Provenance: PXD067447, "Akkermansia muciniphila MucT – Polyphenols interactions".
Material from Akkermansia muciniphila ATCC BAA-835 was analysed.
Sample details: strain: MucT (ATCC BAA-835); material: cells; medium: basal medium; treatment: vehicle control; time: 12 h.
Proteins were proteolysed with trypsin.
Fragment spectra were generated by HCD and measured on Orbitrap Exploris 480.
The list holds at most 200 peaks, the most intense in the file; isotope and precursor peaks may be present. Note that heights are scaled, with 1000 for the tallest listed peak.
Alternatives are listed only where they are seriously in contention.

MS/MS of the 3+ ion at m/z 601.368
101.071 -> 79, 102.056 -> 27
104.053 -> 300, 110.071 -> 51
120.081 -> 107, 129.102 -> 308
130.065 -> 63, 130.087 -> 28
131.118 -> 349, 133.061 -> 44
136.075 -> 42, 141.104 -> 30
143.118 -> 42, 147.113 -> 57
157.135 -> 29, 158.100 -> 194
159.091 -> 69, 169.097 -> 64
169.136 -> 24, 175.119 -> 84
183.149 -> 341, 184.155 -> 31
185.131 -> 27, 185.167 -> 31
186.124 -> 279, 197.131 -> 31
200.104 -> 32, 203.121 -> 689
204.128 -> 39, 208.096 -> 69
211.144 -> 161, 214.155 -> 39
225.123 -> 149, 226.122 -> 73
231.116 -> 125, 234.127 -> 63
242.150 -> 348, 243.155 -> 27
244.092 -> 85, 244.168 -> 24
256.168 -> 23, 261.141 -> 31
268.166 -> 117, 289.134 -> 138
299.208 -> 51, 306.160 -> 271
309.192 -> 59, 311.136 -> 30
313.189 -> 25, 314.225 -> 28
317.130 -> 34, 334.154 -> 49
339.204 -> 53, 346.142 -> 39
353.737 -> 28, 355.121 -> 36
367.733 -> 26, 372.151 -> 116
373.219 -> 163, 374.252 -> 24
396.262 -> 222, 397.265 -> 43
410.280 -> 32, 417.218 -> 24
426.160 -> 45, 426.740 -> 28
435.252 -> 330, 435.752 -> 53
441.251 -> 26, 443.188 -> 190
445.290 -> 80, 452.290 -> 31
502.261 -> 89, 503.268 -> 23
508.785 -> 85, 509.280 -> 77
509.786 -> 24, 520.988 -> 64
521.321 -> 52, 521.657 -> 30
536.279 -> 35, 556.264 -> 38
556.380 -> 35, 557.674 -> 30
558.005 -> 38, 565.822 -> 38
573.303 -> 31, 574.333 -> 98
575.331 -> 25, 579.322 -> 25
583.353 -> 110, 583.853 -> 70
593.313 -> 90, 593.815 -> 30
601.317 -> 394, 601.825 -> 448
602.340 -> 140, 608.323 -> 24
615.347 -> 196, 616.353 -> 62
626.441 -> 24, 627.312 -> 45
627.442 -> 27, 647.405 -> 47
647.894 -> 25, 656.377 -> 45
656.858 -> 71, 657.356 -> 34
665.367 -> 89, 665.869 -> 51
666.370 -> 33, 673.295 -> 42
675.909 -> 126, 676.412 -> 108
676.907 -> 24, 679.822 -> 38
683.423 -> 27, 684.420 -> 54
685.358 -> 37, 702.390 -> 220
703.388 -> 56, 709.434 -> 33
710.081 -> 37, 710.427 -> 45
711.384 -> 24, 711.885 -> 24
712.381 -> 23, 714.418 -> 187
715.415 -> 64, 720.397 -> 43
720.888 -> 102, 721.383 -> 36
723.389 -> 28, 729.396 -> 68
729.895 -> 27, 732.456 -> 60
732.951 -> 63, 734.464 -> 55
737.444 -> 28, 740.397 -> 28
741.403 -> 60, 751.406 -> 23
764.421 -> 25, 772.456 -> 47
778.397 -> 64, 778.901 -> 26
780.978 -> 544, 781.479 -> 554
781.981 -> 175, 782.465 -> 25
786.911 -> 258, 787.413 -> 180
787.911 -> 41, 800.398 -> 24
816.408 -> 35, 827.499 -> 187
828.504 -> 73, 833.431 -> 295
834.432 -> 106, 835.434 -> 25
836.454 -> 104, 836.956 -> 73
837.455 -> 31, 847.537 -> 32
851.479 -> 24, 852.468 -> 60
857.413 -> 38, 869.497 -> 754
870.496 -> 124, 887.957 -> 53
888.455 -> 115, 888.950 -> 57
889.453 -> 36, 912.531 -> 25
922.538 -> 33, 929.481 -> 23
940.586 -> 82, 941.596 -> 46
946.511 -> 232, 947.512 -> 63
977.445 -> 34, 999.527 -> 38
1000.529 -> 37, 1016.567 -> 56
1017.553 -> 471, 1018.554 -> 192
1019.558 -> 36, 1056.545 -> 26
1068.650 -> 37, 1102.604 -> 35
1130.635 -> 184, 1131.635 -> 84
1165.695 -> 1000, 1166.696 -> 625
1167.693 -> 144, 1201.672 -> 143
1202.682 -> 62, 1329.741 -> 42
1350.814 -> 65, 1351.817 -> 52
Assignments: Imm-Q 101.071, Imm-E 102.056, y1 175.119, a2 214.155, b2-17 225.123, b2 242.150, b2 13C 243.155, PIG internal 268.166, IGK internal 299.208, b3 339.204, b7(2+) 367.733, y3 373.219, PIGK internal 396.262, PIGK internal 13C 397.265, b4 452.290, y4 502.261, y4 13C 503.268, y14(3+) 520.988, y14(3+) 13C 521.321, y14(3+) 13C2 521.657, y10(2+) 583.353, y10(2+) 13C 583.853, y5 615.347, y5 13C 616.353, y11(2+) 647.405, y12(2+) 675.909, y12(2+) 13C 676.412, y6 714.418, y6 13C 715.415, y13(2+) 732.456, y13(2+) 13C 732.951, b7 734.464, y14-17(2+) 772.456, y14(2+) 780.978, y14(2+) 13C 781.479, y14(2+) 13C2 781.981, y7 827.499, y7 13C 828.504, y8 940.586, y8 13C 941.596, y9 1068.650, y10 1165.695, y10 13C 1166.696, y10 13C2 1167.693, y12 1350.814, y12 13C 1351.817
Possible peptides:
  IQPIGKPQILVLEPTR (prob. 50%)
  LQPIGKPQILVLEPTR (prob. 50%)
Leucine and isoleucine cannot be told apart here.
Observed mass: 1801.082 Da